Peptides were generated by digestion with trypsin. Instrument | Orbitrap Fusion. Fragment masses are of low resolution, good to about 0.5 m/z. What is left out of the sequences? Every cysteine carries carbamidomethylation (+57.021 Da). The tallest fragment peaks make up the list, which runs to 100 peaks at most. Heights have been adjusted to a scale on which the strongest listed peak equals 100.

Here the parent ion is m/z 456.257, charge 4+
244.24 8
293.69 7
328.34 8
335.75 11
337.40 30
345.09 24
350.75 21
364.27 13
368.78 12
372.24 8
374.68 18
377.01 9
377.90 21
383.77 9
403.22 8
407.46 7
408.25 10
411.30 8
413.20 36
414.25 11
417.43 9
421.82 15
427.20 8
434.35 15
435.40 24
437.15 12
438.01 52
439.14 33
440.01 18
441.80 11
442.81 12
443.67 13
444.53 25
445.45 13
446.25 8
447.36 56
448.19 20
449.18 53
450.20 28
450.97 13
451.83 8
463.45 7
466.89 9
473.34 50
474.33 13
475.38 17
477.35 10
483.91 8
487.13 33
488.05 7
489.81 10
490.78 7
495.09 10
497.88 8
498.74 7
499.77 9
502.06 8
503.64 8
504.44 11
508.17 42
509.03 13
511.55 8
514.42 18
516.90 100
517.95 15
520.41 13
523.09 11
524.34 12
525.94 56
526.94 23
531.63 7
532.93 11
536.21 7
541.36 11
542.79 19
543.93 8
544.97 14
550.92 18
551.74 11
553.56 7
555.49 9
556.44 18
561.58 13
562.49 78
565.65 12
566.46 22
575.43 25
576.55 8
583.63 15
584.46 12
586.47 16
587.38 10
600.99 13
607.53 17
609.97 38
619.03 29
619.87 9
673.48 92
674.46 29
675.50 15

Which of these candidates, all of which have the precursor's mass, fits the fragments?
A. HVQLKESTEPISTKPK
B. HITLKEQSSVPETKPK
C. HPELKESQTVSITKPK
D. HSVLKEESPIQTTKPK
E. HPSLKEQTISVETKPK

C: HPELKESQTVSITKPK. The b and y ion matches total 16 for A, 14 for B, 26 for C, 15 for D and 20 for E.

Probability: 99%
Annotation: 244.24 -> y2; 293.69 -> y5^2; 372.24 -> y3; 413.20 -> b11^3; 473.34 -> y4; 474.33 -> y4 M+1; 475.38 -> b8^2; 487.13 -> y13^3; 525.94 -> b9^2; 544.97 -> y10^2; 562.49 -> y15^3; 575.43 -> b10^2; 586.47 -> y5; 619.03 -> b11^2; 673.48 -> y6 or y12^2